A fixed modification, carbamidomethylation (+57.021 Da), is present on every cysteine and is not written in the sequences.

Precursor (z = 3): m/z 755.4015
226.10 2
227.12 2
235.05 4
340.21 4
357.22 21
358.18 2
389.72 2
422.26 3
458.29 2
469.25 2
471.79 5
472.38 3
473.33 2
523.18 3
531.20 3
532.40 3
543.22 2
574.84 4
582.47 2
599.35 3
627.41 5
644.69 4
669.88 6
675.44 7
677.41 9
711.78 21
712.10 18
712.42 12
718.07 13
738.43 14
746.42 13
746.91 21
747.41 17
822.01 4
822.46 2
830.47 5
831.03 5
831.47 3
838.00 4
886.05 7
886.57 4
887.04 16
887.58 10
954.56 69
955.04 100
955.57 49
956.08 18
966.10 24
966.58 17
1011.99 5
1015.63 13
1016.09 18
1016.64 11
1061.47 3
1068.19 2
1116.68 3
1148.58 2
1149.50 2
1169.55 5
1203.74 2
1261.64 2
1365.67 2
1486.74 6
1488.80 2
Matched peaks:
m/z 357.22: y3 +PQL
m/z 389.72: y6 2+ +RQH
m/z 1061.47: y9 +PAD
m/z 1148.58: y10 +S
m/z 574.84: y10 2+
m/z 830.47: y14 2+
m/z 887.04: y15 2+ +L
m/z 966.10: y17 2+ +SA
m/z 1015.63: y18 2+ +V
m/z 235.05: b2 +AY
m/z 1116.68: b10
m/z 1203.74: b11 +S
m/z 1486.74: b14 +PAD
m/z 886.05: b16 2+ +RQ
m/z 954.56: b17 2+ +H
m/z 711.78: b19 3+ +PQ
m/z 340.21: y3-NH3
m/z 677.41: b13-H2O 2+ or y18 3+
m/z 358.18: y3 isotope
Proposed peptides: {"AYVSALNRLQSPADRQHPQL": 0.99}
Modified residues: none | Theoretical neutral mass: 2263.1822 Da | Mass error: +0.2 ppm

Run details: The sample material stems from Acidithiobacillus caldus. Protein digestion was performed with trypsin. The peptides were measured on LTQ Orbitrap Elite. Expect fragment mass errors of up to 0.5 m/z.